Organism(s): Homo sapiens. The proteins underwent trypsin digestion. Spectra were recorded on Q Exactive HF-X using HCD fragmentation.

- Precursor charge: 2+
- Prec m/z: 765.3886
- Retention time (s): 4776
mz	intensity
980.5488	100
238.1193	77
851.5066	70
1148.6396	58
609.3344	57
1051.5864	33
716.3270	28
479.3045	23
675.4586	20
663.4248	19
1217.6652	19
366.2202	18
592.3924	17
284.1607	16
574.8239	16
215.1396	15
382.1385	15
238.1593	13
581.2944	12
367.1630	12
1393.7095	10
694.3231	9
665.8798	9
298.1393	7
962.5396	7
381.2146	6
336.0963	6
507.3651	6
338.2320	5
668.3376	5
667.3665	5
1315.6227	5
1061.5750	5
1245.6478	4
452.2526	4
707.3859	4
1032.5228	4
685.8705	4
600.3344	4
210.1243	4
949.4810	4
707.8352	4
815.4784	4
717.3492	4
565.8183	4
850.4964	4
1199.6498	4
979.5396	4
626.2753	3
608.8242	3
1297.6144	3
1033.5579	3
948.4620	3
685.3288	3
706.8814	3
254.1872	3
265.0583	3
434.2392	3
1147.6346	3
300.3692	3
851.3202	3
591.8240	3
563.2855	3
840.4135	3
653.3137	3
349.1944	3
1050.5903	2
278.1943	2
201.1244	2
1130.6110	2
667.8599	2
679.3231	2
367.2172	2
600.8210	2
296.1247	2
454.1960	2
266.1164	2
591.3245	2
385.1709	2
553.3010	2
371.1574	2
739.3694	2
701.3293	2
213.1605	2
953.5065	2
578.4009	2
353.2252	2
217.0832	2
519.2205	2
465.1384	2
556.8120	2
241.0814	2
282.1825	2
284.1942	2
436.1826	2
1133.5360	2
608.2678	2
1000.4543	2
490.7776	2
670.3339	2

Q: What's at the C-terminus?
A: R, arginine.

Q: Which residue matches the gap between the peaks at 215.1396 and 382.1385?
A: The step is 166.9989; serine (S) with phosphorylation has residue mass 166.9984 and matches it.

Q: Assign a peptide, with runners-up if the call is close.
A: TIS(+79.97)PAESTALLQGR(+6.02) [0.99]

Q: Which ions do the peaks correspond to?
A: 238.16 = y2 | 366.22 = y3 | 479.30 = y4 | 592.39 = y5 | 663.42 = y6 | 851.51 = y8 | 980.55 = y9 | 490.78 = y9^2+ | 1051.59 = y10 | 1148.64 = y11 | 574.82 = y11^2+ | 215.14 = b2 | 382.14 = b3 | 349.19 = y3-NH3 | 962.54 = y9-H2O | 565.82 = y11-H2O^2+ | 1217.67 = y12-H3PO4 | 609.33 = y12-H3PO4^2+ | 665.88 = y13-H3PO4^2+ | 284.16 = b3-H3PO4 | 381.21 = b4-H3PO4 | 452.25 = b5-H3PO4 | 581.29 = b6-H3PO4 | 840.41 = b9-H3PO4 | 217.08 = internal ES | 265.06 = internal S(+79.97)P | 298.14 = internal PAE | 336.10 = internal S(+79.97)PA | 385.17 = internal PAES | 465.14 = internal S(+79.97)PAE

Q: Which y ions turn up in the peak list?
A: y2, y3, y4, y5, y6, y8, y9, y10 and y11.